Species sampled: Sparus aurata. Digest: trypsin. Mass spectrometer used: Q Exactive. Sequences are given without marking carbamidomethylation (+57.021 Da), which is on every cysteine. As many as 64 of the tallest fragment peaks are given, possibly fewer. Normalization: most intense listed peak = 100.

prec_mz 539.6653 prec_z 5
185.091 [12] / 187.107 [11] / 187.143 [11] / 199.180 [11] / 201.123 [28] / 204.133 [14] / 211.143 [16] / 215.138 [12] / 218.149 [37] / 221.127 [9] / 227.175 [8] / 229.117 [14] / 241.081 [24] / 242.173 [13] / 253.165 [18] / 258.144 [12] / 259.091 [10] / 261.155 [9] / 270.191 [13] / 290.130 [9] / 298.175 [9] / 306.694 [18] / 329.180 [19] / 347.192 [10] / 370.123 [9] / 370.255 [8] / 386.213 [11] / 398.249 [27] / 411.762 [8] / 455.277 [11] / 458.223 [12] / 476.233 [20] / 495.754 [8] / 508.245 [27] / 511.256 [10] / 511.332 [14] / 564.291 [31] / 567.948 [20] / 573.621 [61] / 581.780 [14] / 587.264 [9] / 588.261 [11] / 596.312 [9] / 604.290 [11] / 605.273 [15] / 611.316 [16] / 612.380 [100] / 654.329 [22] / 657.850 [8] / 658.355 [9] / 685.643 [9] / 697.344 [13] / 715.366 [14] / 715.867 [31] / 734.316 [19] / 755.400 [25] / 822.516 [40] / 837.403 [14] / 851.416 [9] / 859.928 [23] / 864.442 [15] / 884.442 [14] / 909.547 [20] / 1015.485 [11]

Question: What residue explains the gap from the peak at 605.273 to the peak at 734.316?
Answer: Spacing 129.043 -> glutamate (E), residue mass 129.043.

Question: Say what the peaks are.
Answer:
y2-NH3 201.123
y2 218.149
int. EE-H2O 241.081
b2-NH3 253.165
int. EE 259.091
b2 270.191
y3-H2O 329.180
y3 347.192
a3 370.255
b3 398.249
y4-H2O 458.223
y4 476.233
b8^2+ 511.256
b4 511.332
b14^3+ 573.621
y5-H2O 587.264
y15^3+ 604.290
y5 605.273
b15^3+ 611.316
b16^3+ 654.329
y17^3+ 685.643
b17^3+ 697.344
y6 734.316
b6 755.400
y14^2+ 837.403
b14-NH3^2+ 851.416
b14^2+ 859.928
b7 884.442

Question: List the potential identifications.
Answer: LRQLEDEHNGLREQLEEEEEAK
Assignment confidence: high, 99%

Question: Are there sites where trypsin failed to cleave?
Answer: 2 (after R2 and R12).

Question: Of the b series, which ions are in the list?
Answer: b2, b3, b4, b6, b7, b8, b14, b15, b16 and b17.

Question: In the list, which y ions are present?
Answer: y2, y3, y4, y5, y6, y14, y15 and y17.

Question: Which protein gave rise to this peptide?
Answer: Myosin-9 (MYH9, A0A671YF00), residues 1343 to 1364.